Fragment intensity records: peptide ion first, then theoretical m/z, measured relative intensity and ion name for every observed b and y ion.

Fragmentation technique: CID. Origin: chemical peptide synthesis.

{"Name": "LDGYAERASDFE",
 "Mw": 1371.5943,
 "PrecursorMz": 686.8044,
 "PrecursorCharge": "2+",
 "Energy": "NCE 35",
 "ms2": [[229.118, 9, "b2"], [286.140, 7, "b3"], [295.129, 31, "y2"], [403.196, 12, "b7^2"], [410.156, 16, "y3"], [427.188, 4, "y7^2"], [438.714, 4, "b8^2"], [449.203, 9, "b4"], [462.707, 3, "y8^2"], [482.230, 3, "b9^2"], [497.188, 13, "y4"], [520.240, 17, "b5"], [539.744, 28, "b10^2"], [544.238, 5, "y9^2"], [568.225, 16, "y5"], [572.749, 37, "y10^2"], [613.278, 100, "b11^2"], [630.262, 25, "y11^2"], [649.283, 16, "b6"], [724.326, 32, "y6"], [805.384, 23, "b7"], [853.369, 40, "y7"], [876.421, 28, "b8"], [924.406, 74, "y8"], [963.453, 40, "b9"], [1078.480, 62, "b10"], [1087.469, 5, "y9"], [1144.491, 24, "y10"], [1225.548, 23, "b11"], [1259.517, 4, "y11"]]}

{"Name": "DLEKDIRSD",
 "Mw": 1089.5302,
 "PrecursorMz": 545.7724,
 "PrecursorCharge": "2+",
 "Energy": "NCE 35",
 "ms2": [[221.077, 1, "y2"], [229.118, 11, "b2"], [243.632, 2, "b4^2"], [358.161, 10, "b3"], [367.196, 12, "y6^2"], [377.178, 10, "y3"], [431.717, 17, "y7^2"], [435.738, 14, "b7^2"], [479.254, 6, "b8^2"], [486.256, 10, "b4"], [488.259, 47, "y8^2"], [490.262, 100, "y4"], [601.283, 47, "b5"], [605.289, 46, "y5"], [714.367, 4, "b6"], [733.384, 39, "y6"], [862.427, 21, "y7"], [870.468, 1, "b7"]]}

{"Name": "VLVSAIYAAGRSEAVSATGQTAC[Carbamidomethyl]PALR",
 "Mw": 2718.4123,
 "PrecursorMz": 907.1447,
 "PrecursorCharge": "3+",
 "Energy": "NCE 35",
 "ms2": [[288.203, 2, "y2"], [359.240, 2, "y3"], [456.293, 79, "y4"], [458.737, 5, "y8^2"], [470.297, 2, "b5"], [537.772, 2, "y10^2"], [551.324, 3, "b11^2"], [573.290, 2, "y11^2"], [583.381, 2, "b6"], [616.324, 97, "y5"], [616.806, 35, "y12^2"], [659.362, 2, "b13^2"], [666.340, 3, "y13^2"], [687.361, 66, "y6"], [694.880, 39, "b14^2"], [701.859, 2, "y14^2"], [744.414, 44, "b15^2"], [746.445, 2, "b7"], [788.408, 47, "y7"], [809.896, 5, "y16^2"], [817.482, 5, "b8"], [823.449, 6, "b17^2"], [873.973, 46, "b18^2"], [888.519, 15, "b9"], [916.467, 14, "y8"], [945.540, 3, "b10"], [966.513, 9, "b20^2"], [973.488, 40, "y9"], [987.495, 4, "y20^2"], [1017.037, 74, "b21^2"], [1052.555, 40, "b22^2"], [1074.536, 20, "y10"], [1101.641, 10, "b11"], [1125.568, 4, "y22^2"], [1132.571, 100, "b23^2"], [1145.573, 7, "y11"], [1181.097, 1, "b24^2"], [1188.674, 4, "b12"], [1204.603, 3, "y24^2"], [1216.616, 13, "b25^2"], [1232.605, 10, "y12"], [1273.158, 43, "b26^2"], [1317.716, 11, "b13"], [1331.674, 2, "y13"], [1388.753, 16, "b14"], [1487.822, 62, "b15"], [1574.854, 6, "b16"], [1645.891, 9, "b17"], [1746.938, 2, "b18"], [1803.960, 1, "b19"]]}

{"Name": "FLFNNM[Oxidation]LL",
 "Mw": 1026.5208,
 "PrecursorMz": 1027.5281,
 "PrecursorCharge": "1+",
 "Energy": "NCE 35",
 "ms2": [[392.221, 3, "y3"], [506.264, 10, "y4"], [522.271, 7, "b4"], [620.307, 14, "y5"], [636.314, 26, "b5"], [767.376, 56, "y6"], [783.349, 36, "b6"], [880.460, 8, "y7"], [896.433, 100, "b7"]]}